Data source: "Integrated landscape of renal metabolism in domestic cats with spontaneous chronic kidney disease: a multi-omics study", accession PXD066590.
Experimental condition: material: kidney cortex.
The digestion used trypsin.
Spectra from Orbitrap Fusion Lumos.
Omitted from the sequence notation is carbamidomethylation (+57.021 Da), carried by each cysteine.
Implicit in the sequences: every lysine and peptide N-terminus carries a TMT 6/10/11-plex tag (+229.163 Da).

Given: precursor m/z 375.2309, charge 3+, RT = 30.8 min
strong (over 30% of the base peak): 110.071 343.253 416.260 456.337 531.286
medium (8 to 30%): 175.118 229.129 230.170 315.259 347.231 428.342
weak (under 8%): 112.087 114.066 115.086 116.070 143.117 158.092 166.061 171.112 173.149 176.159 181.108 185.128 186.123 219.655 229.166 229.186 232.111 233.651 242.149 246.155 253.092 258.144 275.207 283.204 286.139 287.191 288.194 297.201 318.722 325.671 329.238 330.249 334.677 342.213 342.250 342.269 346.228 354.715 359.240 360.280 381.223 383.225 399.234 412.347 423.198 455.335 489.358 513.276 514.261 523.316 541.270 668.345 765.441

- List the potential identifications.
  LIHDGLAR, 0.99

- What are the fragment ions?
  110.07 = immonium H, 343.25 = b1, 456.34 = b2, 416.26 = y4, 531.29 = y5, 230.17 = whole tag, 315.26 = a1, 175.12 = y1, 428.34 = a2, 229.13 = y2-NH3, 354.72 = b4^2, 383.23 = b5^2, 158.09 = y1-NH3, 286.14 = internal DGL, 288.19 = b3-H2O^2, 246.16 = y2, 297.20 = b3^2, 334.68 = y6^2, 668.35 = y6, 513.28 = y5-H2O, 253.09 = internal HD, 171.11 = internal GL, 399.23 = y4-NH3, 143.12 = internal GL-CO, 359.24 = y3, 112.09 = immonium R-NH3, 514.26 = y5-NH3, 242.15 = internal GLA, 423.20 = internal IHDG, 185.13 = internal LA, 342.21 = y3-NH3, 765.44 = b5, 325.67 = y6-H2O^2

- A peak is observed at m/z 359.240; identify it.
  The ion y3 accounts for m/z 359.240: the last 3 residues (LAR), charge 1+.

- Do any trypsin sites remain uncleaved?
  Count: 0.

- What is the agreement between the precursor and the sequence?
  -0.3 ppm, based on a calculated m/z of 375.2310.

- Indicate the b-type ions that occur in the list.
  b1, b2, b3, b4 and b5.